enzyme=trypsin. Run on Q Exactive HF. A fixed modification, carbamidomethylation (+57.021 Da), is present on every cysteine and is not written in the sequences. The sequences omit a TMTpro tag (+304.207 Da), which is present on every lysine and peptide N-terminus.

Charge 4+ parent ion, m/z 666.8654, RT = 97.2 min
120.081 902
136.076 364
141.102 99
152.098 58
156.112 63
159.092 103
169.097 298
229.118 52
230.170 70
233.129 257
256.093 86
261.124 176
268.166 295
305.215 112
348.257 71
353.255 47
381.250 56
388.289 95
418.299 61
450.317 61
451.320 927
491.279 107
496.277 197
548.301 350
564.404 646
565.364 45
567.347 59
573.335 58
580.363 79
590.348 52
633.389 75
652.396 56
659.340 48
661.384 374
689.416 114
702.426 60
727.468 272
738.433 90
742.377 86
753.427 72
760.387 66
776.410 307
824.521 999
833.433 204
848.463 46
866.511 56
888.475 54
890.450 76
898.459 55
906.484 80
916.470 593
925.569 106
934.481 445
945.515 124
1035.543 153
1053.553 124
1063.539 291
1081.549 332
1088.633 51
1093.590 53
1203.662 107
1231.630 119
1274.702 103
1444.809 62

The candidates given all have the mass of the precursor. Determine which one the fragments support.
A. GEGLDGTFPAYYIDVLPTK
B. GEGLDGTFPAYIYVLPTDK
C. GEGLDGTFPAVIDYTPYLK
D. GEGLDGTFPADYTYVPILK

Answer: C

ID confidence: 0.99
Matched peaks:
  451.320 y1 +K
  564.404 y2 +L
  727.468 y3 +Y
  824.521 y4 +P
  925.569 y5 +T
  1088.633 y6 +Y
  1203.662 y7 +D
  491.279 b2 +GE
  548.301 b3 +G
  661.384 b4 +L
  776.410 b5 +D
  833.433 b6 +G
  934.481 b7 +T
  1081.549 b8 +F
  916.470 b7-H2O
  1063.539 b8-H2O
  1231.630 b10-H2O
  633.389 a4
  906.484 a7
  1053.553 a8
  141.102 internal PA-CO
  169.097 internal PA
  229.118 internal LD
  233.129 internal PY-CO
  261.124 internal PY
  268.166 internal PAV
  381.250 internal PAVI
  496.277 internal PAVID
  659.340 internal PAVIDY
  120.081 immonium F
  136.076 immonium Y
  305.215 cleaved tag